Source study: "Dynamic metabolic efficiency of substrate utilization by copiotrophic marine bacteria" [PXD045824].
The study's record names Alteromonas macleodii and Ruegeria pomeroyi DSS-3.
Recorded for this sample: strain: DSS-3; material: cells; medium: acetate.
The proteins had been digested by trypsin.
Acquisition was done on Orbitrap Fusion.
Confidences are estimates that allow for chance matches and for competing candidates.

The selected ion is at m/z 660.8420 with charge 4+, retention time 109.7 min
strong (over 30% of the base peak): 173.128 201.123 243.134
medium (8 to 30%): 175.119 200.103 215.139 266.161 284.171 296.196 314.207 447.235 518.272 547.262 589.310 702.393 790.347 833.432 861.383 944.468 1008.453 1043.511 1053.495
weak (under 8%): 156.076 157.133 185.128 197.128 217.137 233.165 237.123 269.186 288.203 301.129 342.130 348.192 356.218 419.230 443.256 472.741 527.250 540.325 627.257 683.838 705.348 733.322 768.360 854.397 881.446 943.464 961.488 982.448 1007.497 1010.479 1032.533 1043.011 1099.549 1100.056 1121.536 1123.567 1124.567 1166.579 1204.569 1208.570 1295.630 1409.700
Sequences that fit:
- SLLELAQARPEDLGDAQMLAAYHK [near certain]
Calculated monoisotopic mass: 2639.3377 Da | Precursor error: +0.4 ppm | Share of listed intensity explained: 67% | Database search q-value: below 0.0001 | Protein match: 2-octaprenyl-6-methoxyphenol hydroxylase, putative (SPO1371, Q5LTP2) | Residues: 319-342 | Protein's organism: Ruegeria pomeroyi | Measured neutral mass: 2639.339 Da
Marked peaks: 157.133: int. LA-CO, 173.128: a2+, 185.128: int. LA, 200.103: int. AQ, 201.123: b2+, 215.139: int. LE-CO, 243.134: int. LE, 266.161: y2-H2O+, 284.171: y2+, 296.196: b3-H2O+, 301.129: int. YH, 314.207: b3+, 342.130: int. PED, 356.218: int. LLE, 419.230: int. LAAY, 447.235: y3+, 472.741: y8-NH3++, 518.272: y4+, 589.310: y5+, 627.257: int. PEDLGD, 702.393: y6+, 833.432: y7+, 943.464: y17++, 944.468: y8-NH3+, 961.488: y8+, 1007.497: y18++, 1032.533: y9+, 1043.011: y19++, 1043.511: y19++ M+1, 1099.549: y20++, 1100.056: y20++ M+1, 1204.569: y11+